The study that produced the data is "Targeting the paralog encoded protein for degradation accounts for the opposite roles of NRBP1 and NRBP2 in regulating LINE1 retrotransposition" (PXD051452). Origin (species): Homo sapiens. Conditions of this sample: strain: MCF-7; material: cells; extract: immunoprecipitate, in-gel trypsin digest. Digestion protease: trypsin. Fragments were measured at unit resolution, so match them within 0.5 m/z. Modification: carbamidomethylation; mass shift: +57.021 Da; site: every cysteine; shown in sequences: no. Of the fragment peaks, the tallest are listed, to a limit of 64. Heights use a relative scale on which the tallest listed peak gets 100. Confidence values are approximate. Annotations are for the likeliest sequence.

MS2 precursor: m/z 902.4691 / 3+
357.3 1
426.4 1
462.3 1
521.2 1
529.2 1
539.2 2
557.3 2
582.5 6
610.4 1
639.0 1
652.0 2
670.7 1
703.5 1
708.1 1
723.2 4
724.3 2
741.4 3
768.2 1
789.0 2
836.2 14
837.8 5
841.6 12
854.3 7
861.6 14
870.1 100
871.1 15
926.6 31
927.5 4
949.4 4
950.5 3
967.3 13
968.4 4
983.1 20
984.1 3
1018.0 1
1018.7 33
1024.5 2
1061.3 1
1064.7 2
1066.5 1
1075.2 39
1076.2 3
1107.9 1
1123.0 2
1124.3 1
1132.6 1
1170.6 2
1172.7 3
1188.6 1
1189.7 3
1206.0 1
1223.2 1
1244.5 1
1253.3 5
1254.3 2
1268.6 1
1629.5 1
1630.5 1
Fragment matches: -
Proposed peptide: unidentified